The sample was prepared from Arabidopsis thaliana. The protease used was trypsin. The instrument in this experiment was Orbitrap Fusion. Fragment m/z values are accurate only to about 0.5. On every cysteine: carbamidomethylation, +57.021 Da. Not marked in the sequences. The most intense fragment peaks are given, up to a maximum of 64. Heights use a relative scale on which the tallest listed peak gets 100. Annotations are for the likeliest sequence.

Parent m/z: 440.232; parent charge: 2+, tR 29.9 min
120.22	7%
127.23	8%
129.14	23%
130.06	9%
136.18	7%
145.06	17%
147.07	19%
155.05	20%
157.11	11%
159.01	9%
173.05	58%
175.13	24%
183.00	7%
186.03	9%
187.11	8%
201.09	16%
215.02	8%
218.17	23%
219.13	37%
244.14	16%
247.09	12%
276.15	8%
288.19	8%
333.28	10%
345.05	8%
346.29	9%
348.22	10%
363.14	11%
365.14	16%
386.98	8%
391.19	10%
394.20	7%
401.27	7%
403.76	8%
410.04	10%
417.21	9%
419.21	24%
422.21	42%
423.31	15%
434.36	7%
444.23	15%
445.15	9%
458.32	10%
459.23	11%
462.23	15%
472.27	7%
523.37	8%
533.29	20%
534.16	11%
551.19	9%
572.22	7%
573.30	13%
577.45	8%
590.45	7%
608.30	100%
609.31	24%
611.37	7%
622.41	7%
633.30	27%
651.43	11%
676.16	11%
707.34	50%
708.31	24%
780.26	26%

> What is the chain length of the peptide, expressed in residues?
A total of 9 residues.

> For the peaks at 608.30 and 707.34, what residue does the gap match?
The spacing comes out at 99.04. That corresponds to valine (V), residue mass 99.07.

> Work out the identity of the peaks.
[(145.06, "a2"), (147.07, "y1"), (155.05, "b2-H2O"), (173.05, "b2"), (201.09, "y2-NH3"), (218.17, "y2"), (244.14, "a3"), (276.15, "y5²⁺"), (365.14, "y3"), (422.21, "y4"), (423.31, "y4 isotope"), (458.32, "b5"), (533.29, "y5-H2O"), (551.19, "y5"), (608.30, "y6"), (609.31, "y6 isotope"), (707.34, "y7"), (708.31, "y7 isotope")]

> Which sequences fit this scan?
ATVGEGFAK
Posterior probability: 0.99